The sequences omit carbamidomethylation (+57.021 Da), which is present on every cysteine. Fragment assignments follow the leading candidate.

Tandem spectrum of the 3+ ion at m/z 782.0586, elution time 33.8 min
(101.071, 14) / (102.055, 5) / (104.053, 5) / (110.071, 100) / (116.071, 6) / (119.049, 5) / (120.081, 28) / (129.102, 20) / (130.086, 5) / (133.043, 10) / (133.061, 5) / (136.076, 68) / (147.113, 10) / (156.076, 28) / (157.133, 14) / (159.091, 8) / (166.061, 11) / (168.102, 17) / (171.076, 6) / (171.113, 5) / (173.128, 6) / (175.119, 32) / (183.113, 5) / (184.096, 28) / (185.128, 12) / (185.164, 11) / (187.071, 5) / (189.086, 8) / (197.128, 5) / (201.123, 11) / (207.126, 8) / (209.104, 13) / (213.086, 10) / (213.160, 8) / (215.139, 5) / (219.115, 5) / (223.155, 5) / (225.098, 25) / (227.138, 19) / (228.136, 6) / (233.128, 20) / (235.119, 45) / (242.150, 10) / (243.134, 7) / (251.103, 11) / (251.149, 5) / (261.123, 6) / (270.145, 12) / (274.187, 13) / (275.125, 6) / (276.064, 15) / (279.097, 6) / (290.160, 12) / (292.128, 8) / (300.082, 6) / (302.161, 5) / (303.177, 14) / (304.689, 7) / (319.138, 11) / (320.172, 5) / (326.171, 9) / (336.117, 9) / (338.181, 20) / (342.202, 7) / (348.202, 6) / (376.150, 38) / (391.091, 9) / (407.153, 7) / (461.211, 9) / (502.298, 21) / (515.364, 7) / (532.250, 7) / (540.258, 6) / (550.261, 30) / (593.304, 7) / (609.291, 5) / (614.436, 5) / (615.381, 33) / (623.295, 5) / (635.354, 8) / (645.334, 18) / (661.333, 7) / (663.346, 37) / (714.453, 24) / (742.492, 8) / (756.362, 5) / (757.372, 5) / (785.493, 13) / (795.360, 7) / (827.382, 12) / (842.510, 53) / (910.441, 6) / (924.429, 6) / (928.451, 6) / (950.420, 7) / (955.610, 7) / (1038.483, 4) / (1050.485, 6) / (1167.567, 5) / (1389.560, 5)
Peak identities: y1 +R (175.119) | y2 +V (274.187) | y3 +K(succ) (502.298) | y4 +L (615.381) | y5 +V (714.453) | y6 +A (785.493) | y7 +G (842.510) | b2 +ST (189.086) | b6 (593.304) | b7 +Y (756.362) | b9 +AT (928.451) | b13 (1389.560) | b2-H2O (171.076) | b3-H2O (270.145) | b9-H2O (910.441) | GAV internal (228.136) | LGA internal (242.150) | DCD internal (391.091) | PHAYA internal (540.258) | immonium H (110.071) | immonium C(cam) (133.043) | immonium Y (136.076)
Candidate: STVPHAYATADCDLGAVLK(succ)VR (99%)
Theoretical neutral mass: 2343.1529 Da | Share of listed intensity explained: 35% | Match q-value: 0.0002

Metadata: Biological source: Mus musculus. The peptides come from proteins digested with trypsin. MS2 spectra: HCD, acquired on Q Exactive HF.